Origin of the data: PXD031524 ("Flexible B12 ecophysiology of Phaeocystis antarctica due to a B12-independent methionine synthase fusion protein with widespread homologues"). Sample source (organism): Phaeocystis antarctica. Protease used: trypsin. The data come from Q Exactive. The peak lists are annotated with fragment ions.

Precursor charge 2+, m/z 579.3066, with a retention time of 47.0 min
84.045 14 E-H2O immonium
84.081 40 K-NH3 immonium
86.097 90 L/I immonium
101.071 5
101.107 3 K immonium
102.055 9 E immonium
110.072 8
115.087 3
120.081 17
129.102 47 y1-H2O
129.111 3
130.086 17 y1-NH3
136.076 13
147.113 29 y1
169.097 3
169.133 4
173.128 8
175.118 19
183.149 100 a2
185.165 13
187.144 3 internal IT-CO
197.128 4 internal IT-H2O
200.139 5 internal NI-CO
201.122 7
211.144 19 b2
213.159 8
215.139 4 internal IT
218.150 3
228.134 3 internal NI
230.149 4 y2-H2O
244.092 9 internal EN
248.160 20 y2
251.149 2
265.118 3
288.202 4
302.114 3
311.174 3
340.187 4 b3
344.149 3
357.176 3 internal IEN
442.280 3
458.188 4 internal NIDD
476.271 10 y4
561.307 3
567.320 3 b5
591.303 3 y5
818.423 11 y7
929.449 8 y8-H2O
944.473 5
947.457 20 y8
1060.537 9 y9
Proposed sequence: PIENIDDITK
Confidence: 99%
Elemental formula: C50H84N12O19; Explained intensity: 77%; Cleavages seen: 7 of 9; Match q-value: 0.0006; From protein: Chaperonin GroEL (groEL, G9FI54); Species: Phaeocystis antarctica; Observed mass: 1156.599 Da; Stretches of unproven order: N4-I5, D7-I8